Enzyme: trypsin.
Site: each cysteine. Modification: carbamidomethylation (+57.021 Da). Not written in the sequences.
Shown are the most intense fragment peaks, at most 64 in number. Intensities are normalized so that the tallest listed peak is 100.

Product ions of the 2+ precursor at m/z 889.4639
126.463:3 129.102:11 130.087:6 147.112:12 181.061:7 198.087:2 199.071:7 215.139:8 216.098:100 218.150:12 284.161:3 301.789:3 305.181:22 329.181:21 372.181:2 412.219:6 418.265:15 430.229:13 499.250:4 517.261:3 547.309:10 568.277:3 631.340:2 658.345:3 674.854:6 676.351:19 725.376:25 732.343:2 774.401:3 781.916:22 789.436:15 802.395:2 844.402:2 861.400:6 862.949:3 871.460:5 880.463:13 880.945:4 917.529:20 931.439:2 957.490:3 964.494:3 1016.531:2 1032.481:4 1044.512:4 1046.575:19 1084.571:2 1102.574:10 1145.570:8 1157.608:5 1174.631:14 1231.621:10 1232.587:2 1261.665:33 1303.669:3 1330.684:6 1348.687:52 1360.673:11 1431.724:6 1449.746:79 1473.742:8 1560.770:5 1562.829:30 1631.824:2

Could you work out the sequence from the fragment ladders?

The neutral mass calculated from the precursor m/z 889.4639 and charge 2+ is 1776.913 Da.

Reading from the C-terminal end, the y series starts at water plus a proton (19.018):
y1 147.112: +128.094 = K
y2 218.150: +71.038 = A
y3 305.181: +87.031 = S
y4 418.265: +113.084 = L/I
y5 547.309: +129.044 = E
y6 676.351: +129.042 = E
y7 789.436: +113.085 = L/I
y8 917.529: +128.093 = K
y9 1046.575: +129.046 = E
y10 1174.631: +128.056 = Q
y11 1261.665: +87.034 = S
y12 1348.687: +87.022 = S
y13 1449.746: +101.059 = T
y14 1562.829: +113.083 = L/I
Subtracting the last y ion from MH+: 215.09 = perhaps N + T, or Q + S (order unknown)

b-ion ladder, read starting at the N-terminus, from a single proton (1.007):
b2 216.098: +215.091 = perhaps N + T, or Q + S (order unknown)
b3 329.181: +113.083 = L/I
b4 430.229: +101.048 = T
b5 517.261: +87.032 = S
b? 861.400: +344.139 = an open gap
b? 1102.574: +241.174 = perhaps K + L/I (order unknown)
b? 1231.621: +129.047 = E
b? 1473.742: +242.121 = perhaps E + L/I, or K + N, or N + Q (order unknown)
b? 1560.770: +87.028 = S
b? 1631.824: +71.054 = A
Taking water and the last b ion from MH+ leaves 128.09 = K

These steps get as far as [gap 215.091]LTSSQEKLEELSAK, leaving the gaps open. L = Leu or Ile.

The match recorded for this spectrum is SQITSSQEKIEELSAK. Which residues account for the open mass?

- SQ: calculated 215.091, observed 215.091
Peptide mass: 1776.911 Da (calculated).

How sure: 0.99
Interpreted peaks:
129.10  y1-H2O
130.09  y1-NH3
147.11  y1
198.09  b2-H2O
199.07  b2-NH3
215.14  internal IT
216.10  b2
218.15  y2
305.18  y3
329.18  b3
412.22  b4-H2O
418.27  y4
430.23  b4
499.25  b5-H2O
517.26  b5
547.31  y5
631.34  y11 2+
658.35  y6-H2O
674.85  y12 2+
676.35  y6
725.38  y13 2+
781.92  y14 2+
789.44  y7
861.40  b8
880.46  p-H2O 2+
880.95  p-NH3 2+
917.53  y8
1046.58  y9
1084.57  b10-H2O
1102.57  b10
1157.61  y10-NH3
1174.63  y10
1231.62  b11
1261.67  y11
1330.68  y12-H2O
1348.69  y12
1431.72  y13-H2O
1449.75  y13
1473.74  b13
1560.77  b14
1562.83  y14
1631.82  b15